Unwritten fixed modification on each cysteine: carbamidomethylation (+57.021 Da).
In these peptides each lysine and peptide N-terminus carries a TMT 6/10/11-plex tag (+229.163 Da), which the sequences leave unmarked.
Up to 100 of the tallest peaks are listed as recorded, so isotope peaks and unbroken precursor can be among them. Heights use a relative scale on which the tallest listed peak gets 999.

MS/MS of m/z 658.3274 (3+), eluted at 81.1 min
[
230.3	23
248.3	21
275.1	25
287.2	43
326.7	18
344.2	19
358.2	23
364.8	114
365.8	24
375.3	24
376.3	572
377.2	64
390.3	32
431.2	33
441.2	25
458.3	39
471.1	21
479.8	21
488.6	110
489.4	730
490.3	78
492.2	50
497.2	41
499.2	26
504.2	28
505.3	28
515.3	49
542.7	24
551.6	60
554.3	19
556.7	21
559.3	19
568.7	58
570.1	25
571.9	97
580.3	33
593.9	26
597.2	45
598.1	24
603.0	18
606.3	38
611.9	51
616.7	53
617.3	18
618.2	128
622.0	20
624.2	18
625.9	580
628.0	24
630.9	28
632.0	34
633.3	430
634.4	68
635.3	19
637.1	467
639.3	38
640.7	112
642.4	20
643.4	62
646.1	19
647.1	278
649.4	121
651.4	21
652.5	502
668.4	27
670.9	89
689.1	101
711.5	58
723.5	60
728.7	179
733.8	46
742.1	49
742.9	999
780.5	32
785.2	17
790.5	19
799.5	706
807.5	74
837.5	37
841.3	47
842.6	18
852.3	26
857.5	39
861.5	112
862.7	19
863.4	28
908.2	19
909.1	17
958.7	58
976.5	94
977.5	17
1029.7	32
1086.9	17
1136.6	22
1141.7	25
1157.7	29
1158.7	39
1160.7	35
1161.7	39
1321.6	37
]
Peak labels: y_1 = 376.3 | y_2 = 489.4 | y_3 = 652.5 | y_4 = 723.5 | y_5 = 780.5 | y_6 = 837.5 | y_7²⁺ = 499.2 | y_10²⁺ = 670.9 | b_3 = 633.3 | b_5 = 861.5 | b_6 = 976.5 | b_6²⁺ = 488.6 | b_7²⁺ = 568.7 | b_9²⁺ = 625.9 | b_10 = 1321.6 | b_11²⁺ = 742.9 | y_1-H2O = 358.2 | y_2 isotope = 490.3 | b_6 isotope = 977.5
Candidates, best first:
- M(ox)QQPMDCGGAYLK: very strong, 99%
PTMs: oxidation on M1
Theoretical neutral mass: 1971.9622 Da
Mass error: -0.9 ppm
Explained intensity: 50%
Bonds covered: 9 of 12
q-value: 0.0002
Protein match: Calnexin (PAPYR_413, A0ABQ8UVM9)
Protein positions: 543-555
Species: Paratrimastix pyriformis

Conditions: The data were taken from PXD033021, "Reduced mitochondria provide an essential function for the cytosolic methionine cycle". Organism of origin: Paratrimastix pyriformis. Experimental condition: material: cells; tmt channels: differential centrifugation subcellular fractions (LOPIT). Protease for the digest: trypsin. The instrument was Orbitrap Fusion, and the fragmentation method was CID. Fragments were measured at unit resolution, so match them within 0.5 m/z.